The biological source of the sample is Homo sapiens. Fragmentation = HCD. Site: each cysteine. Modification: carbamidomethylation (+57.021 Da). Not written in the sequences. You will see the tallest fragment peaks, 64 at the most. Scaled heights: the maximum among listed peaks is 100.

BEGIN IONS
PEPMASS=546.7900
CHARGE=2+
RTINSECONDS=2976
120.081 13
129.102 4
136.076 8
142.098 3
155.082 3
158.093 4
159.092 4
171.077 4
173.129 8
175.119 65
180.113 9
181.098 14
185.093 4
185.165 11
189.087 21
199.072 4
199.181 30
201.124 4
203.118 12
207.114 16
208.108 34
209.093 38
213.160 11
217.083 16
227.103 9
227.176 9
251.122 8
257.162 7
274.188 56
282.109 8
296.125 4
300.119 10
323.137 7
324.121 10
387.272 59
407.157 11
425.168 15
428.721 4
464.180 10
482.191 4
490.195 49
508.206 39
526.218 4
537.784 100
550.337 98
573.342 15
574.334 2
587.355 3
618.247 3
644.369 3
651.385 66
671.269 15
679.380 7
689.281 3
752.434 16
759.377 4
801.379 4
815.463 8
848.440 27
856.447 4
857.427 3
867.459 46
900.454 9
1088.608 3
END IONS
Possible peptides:
- QPDTTYIVR, 0.99
Modified residues: none; Calculated mass: 1091.5611 Da; Precursor mass error: +4.0 ppm; Stretches of unproven order: Q1-P2
What each peak is:
mz,ion
136.076,immonium Y
158.093,y1-NH3+
175.119,y1+
185.165,IV-CO internal
189.087,DT-CO internal
199.072,DT-H2O internal
208.108,b2-H2O+
209.093,b2-NH3+
213.160,IV internal
217.083,DT internal
257.162,y2-NH3+
274.188,y2+
323.137,b3-H2O+
324.121,b3-NH3+
387.272,y3+
425.168,b4-NH3+
526.218,b5-NH3+
537.784,precursor-H2O++
550.337,y4+
651.385,y5+
689.281,b6-NH3+
752.434,y6+
801.379,b7-H2O+
867.459,y7+
900.454,b8-H2O+